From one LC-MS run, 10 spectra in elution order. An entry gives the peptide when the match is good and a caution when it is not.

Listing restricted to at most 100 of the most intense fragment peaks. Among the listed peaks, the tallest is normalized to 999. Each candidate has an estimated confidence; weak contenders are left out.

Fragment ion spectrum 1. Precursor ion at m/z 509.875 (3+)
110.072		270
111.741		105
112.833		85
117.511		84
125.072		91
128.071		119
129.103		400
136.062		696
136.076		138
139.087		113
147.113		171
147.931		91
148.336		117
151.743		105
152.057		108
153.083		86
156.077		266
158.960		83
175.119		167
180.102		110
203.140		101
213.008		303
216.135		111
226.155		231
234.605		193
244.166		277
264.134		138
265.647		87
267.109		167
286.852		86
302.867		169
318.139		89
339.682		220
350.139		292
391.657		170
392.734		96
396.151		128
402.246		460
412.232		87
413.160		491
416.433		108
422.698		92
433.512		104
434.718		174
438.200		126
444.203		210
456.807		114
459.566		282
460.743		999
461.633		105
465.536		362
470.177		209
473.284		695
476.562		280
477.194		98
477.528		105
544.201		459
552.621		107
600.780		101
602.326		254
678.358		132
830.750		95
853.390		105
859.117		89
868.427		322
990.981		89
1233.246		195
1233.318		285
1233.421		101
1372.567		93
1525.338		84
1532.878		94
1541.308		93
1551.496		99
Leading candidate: HM(ox)QMSS(ph)QEALNR
Posterior probability: 0.60
Alternatives: HM(ox)QMS(ph)SQEALNR [0.40]
The fragments leave the site open.
Peak labels under the best match: {"y4": 473.284, "b3": 413.160, "y3": 402.246, "b4": 544.201, "Imm-H": 110.072, "y5": 602.326, "y1": 175.119}

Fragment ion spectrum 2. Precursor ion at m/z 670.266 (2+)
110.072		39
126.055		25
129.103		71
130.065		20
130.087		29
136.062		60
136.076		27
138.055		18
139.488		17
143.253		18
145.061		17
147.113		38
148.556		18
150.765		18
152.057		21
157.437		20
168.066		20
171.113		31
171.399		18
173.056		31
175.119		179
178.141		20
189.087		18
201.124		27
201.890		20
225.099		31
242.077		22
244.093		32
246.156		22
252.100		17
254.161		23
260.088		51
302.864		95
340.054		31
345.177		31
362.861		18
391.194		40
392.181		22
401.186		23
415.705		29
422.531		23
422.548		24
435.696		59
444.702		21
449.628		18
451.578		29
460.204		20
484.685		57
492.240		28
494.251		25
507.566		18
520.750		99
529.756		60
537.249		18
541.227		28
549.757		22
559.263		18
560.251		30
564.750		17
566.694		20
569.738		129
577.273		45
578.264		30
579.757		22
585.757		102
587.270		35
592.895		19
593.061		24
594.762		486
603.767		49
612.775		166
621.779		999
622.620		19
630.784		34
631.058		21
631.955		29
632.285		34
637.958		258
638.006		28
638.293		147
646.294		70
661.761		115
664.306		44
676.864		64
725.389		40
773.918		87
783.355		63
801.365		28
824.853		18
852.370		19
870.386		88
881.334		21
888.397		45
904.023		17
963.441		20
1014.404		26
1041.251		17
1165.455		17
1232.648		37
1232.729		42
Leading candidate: unidentified

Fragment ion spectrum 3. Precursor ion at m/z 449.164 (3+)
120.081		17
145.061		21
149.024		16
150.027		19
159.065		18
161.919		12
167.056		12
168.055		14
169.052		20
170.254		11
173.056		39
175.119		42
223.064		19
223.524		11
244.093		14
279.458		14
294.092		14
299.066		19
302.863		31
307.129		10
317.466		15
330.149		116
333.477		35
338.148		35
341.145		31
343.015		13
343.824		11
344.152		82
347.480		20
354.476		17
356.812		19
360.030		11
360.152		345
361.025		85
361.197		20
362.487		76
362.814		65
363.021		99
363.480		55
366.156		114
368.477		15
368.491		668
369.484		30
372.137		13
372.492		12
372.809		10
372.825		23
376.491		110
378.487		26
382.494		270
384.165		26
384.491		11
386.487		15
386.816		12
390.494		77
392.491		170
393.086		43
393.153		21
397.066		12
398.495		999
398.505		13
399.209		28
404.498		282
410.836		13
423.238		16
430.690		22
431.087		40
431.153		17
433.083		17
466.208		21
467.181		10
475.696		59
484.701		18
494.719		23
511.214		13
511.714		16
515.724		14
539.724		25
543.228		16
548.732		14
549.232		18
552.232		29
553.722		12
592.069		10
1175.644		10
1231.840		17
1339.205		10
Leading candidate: no reliable match

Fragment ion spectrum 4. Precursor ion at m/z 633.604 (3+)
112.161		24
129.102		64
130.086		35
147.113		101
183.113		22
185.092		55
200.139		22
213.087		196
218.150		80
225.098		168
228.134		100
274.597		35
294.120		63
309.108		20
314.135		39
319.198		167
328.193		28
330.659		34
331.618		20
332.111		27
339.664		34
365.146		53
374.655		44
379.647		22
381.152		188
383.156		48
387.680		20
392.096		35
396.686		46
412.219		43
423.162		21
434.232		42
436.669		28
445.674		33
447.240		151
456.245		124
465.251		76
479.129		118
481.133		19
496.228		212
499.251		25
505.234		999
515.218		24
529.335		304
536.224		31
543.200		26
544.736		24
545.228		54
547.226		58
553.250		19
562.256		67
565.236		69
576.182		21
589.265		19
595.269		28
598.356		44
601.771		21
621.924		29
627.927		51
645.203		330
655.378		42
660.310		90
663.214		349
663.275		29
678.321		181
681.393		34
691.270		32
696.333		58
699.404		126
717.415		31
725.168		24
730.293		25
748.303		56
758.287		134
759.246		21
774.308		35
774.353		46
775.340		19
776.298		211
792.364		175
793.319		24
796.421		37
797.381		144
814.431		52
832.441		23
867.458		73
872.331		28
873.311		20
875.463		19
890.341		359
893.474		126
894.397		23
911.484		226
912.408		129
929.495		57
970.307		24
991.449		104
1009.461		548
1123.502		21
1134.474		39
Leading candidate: SHS(ph)SPSLNPDTS(ph)PITAK
Posterior probability: 0.80
Alternatives: SHSS(ph)PSLNPDTS(ph)PITAK [0.10]
The fragments leave the site open.
Peak labels under the best match: {"y9^2+": 505.234, "y9": 1009.461, "b8": 890.341, "b6": 663.214, "b6-H2O": 645.203, "y5": 529.335, "y9-H3PO4": 911.484, "y9-H2O^2+": 496.228, "b7": 776.298, "internal PD": 213.087, "b4-H3PO4": 381.152, "b7-H3PO4": 678.321, "b8-H3PO4": 792.364, "b2": 225.098, "y3": 319.198, "y7": 797.381, "b7-H2O": 758.287, "y8": 912.408, "y7-H3PO4": 699.404, "y9-H3PO4^2+": 456.245, "b4": 479.129, "y9-H2O": 991.449, "y1": 147.113, "internal LN": 228.134, "y2": 218.150, "b6-H3PO4": 565.236, "y10^2+": 562.256, "y1-H2O": 129.102, "b3-H3PO4": 294.120, "y6": 696.333, "a7": 748.303, "internal SP": 185.092, "y8-H3PO4": 814.431, "precursor-NH3^3+": 627.927, "b8-H3PO4^2+": 396.686, "y6-H3PO4": 598.356, "internal PSLN": 412.219, "internal PDT": 314.135, "b3": 392.096, "y1-NH3": 130.086, "b7-H3PO4^2+": 339.664, "b8^2+": 445.674, "internal PDTS(ph)PI": 691.270, "b8-H2O^2+": 436.669, "b8-H2O": 872.331, "b6^2+": 332.111, "b10-NH3^2+": 543.200, "y8-H2O": 894.397, "b7-H2O^2+": 379.647, "y2-H2O": 200.139, "b5": 576.182, "y10": 1123.502, "b8-NH3": 873.311, "internal PDTS(ph)": 481.133, "b11-H3PO4^2+": 553.250}

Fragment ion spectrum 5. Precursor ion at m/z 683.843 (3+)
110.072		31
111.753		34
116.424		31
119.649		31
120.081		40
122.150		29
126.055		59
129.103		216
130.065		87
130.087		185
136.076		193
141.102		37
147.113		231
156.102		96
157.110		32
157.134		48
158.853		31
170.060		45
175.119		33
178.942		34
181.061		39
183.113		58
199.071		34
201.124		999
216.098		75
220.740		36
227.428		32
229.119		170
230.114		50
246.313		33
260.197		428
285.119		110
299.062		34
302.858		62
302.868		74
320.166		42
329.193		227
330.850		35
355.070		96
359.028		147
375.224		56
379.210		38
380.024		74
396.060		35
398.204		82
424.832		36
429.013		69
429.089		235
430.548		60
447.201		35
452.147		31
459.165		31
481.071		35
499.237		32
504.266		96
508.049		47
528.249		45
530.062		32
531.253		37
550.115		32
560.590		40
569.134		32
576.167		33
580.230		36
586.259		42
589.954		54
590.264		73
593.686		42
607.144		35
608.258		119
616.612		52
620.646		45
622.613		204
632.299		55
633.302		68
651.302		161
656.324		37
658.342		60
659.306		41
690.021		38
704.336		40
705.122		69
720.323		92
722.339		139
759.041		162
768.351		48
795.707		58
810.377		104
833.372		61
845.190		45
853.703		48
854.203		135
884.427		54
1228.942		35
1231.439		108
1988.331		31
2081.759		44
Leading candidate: no peptide assigned

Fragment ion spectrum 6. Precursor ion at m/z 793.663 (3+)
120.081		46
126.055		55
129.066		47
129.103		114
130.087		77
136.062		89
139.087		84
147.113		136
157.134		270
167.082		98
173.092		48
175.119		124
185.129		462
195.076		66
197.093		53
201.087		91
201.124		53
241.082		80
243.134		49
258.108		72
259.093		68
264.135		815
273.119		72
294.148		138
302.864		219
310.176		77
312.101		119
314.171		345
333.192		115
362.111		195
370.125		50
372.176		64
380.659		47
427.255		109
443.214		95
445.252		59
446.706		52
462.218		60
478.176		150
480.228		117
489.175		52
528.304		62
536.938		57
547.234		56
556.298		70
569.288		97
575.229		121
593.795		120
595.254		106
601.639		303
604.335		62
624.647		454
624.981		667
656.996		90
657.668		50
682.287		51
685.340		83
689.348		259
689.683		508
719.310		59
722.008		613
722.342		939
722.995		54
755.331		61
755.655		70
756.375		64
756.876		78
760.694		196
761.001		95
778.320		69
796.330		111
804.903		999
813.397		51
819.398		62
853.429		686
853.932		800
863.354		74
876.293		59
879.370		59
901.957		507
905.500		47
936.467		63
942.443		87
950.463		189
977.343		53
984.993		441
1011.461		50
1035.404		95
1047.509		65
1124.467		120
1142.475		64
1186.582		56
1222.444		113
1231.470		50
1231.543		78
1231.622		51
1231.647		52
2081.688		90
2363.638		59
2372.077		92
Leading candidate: IAELEEEQSQGSTT(ph)NSDWM(ox)K
Posterior probability: 0.85
Alternatives: IAELEEEQSQGSTTNS(ph)DWM(ox)K [0.10]
The fragments leave the site open.
Peak labels under the best match: {"b2": 185.129, "b3": 314.171, "a2": 157.134, "y2": 294.148, "y1": 147.113, "y10-H3PO4": 1124.467, "y3": 480.228, "y1-H2O": 129.103, "y10": 1222.444, "y6": 796.330, "b4": 427.255, "y4": 595.254, "precursor-H3PO4^3+": 761.001, "b8": 942.443, "b6": 685.340, "y1-NH3": 130.087, "y15-H3PO4^2+": 863.354, "b5": 556.298, "y6-H2O": 778.320, "a5": 528.304, "y3-H2O": 462.218, "y7-H3PO4": 879.370, "y7": 977.343, "y7^2+": 489.175, "y5": 682.287, "b9-H2O": 1011.461}

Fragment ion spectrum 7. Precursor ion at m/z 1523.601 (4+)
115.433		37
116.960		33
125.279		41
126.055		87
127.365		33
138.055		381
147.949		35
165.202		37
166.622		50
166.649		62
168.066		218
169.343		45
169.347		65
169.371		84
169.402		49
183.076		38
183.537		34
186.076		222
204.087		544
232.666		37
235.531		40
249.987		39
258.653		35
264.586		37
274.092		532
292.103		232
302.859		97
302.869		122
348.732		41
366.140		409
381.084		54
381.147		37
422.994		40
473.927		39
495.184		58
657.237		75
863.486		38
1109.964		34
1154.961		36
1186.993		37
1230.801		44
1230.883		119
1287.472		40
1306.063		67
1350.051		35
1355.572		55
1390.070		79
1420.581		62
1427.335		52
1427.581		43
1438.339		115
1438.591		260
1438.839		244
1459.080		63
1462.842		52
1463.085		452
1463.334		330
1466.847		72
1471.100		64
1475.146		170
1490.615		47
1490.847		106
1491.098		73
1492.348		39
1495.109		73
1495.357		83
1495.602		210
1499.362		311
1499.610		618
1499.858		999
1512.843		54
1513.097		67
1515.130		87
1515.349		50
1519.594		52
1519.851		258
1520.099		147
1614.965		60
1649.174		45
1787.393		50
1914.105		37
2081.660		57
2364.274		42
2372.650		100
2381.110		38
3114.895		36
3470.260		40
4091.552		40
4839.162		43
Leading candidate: no reliable match

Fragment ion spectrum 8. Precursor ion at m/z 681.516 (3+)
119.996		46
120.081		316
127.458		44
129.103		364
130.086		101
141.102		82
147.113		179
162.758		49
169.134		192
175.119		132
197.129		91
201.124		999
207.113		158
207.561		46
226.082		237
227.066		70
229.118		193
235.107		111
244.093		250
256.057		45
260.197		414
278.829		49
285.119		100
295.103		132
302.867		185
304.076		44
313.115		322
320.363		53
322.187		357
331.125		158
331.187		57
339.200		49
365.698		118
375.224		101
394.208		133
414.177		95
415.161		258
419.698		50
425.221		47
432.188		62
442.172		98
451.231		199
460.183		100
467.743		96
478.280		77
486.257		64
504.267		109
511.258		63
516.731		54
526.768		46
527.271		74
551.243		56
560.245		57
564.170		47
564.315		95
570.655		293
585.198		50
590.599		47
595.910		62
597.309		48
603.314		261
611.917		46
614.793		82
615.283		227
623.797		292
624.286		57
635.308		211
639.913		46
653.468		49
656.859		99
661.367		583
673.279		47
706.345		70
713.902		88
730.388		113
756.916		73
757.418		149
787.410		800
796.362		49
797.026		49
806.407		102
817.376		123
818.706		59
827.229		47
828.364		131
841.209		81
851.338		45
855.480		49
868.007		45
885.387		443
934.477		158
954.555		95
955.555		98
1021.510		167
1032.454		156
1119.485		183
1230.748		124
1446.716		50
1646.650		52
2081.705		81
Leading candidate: none found

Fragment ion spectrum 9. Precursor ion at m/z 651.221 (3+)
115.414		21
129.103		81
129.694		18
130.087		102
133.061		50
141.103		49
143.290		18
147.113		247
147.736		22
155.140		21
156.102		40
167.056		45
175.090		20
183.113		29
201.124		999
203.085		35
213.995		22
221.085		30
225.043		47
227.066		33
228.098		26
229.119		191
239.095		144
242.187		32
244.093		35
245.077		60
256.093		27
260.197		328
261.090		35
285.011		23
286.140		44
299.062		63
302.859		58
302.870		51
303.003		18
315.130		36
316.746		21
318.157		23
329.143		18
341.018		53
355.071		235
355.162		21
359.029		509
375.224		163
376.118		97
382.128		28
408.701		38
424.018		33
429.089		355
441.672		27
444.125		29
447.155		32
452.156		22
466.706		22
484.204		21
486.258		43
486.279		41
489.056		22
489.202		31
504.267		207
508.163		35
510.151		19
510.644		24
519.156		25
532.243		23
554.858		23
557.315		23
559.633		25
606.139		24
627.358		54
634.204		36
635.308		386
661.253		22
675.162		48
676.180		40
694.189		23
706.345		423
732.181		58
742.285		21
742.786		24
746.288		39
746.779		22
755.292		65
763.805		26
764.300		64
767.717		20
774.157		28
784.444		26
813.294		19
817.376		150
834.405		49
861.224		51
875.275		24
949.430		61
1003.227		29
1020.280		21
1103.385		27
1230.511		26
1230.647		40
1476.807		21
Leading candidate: unassigned

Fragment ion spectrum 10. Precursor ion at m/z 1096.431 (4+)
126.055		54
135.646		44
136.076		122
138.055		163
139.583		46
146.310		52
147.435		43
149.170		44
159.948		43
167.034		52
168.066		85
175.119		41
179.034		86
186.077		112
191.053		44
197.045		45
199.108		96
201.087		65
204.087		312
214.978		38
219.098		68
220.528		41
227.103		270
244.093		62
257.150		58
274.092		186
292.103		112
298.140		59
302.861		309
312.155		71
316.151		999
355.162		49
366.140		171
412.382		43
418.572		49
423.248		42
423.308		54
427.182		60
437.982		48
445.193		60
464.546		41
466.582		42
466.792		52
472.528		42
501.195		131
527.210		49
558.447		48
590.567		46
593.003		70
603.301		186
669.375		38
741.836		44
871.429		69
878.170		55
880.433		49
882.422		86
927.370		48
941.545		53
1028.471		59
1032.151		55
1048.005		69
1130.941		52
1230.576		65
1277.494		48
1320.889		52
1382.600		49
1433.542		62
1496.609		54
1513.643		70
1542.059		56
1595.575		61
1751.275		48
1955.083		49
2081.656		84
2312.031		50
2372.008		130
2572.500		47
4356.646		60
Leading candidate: NEEGAPQEGILEDMPVDPDNEAYEM(ox)PS(ph)EEGYQDYEPEA
Posterior probability: 0.25
Alternatives: NEEGAPQEGILEDMPVDPDNEAYEM(ox)PSEEGY(ph)QDYEPEA [0.15]; NEEGAPQEGILEDMPVDPDNEAYEM(ox)PSEEGYQDY(ph)EPEA [0.10]; NEEGAPQEGILEDMPVDPDNEAY(ph)EM(ox)PSEEGYQDYEPEA [0.10]
The fragments leave the site open.
Peak labels under the best match: {"y3": 316.151, "b5": 501.195, "Imm-Y": 136.076, "internal PVD": 312.155, "b14": 1513.643, "y2": 219.098, "y2-H2O": 201.087, "b2": 244.093, "y4": 445.193, "y4-H2O": 427.182, "y3-H2O": 298.140, "b14-NH3": 1496.609, "internal PDNEA": 527.210, "internal PQE": 355.162, "b13": 1382.600}

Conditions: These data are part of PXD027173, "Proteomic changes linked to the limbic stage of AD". The sample was prepared from Homo sapiens. Sample conditions: material: brain tissue, entorhinal cortex; clinical group: Alzheimer's disease (Braak stage III-IV); extract: Fe(III)-IMAC phosphopeptide enrichment. The digest was prepared with trypsin. Setup: Q Exactive HF, HCD.